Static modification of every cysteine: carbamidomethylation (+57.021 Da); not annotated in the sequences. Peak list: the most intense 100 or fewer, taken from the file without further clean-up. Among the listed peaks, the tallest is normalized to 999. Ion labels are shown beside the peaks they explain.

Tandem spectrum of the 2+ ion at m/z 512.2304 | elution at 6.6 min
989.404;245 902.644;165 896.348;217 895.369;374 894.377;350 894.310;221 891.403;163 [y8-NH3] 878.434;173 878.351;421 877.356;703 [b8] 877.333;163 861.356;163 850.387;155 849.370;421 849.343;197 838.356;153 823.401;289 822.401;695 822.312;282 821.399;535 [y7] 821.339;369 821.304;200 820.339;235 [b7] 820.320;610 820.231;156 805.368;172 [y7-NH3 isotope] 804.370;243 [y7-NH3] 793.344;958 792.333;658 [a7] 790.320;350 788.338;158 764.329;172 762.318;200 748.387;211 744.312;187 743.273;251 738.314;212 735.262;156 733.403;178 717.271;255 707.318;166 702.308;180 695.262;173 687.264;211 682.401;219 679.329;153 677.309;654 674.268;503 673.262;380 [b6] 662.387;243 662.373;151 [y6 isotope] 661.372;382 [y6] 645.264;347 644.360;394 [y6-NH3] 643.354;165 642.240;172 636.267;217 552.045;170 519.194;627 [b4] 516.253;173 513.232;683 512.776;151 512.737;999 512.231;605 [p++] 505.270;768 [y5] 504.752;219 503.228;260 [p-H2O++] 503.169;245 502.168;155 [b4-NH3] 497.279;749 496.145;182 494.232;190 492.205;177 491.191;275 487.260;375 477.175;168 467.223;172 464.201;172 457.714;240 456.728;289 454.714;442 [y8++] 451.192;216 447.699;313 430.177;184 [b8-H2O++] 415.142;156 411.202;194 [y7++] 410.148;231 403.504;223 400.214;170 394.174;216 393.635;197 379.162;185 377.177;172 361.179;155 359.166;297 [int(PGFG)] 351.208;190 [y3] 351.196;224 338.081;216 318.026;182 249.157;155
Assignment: DSCRPGFGK
Match probability: 99%
Mods: only the fixed ones
Chemical formula: C42H66N14O14S
Bonds covered: 7 of 8
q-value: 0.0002
Observed mass: 1022.446 Da

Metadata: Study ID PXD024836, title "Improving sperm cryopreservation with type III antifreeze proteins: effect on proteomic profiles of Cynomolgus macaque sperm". Sample conditions: organism: Macaca fascicularis; material: sperm. Digest: trypsin. The instrument used was timsTOF Pro.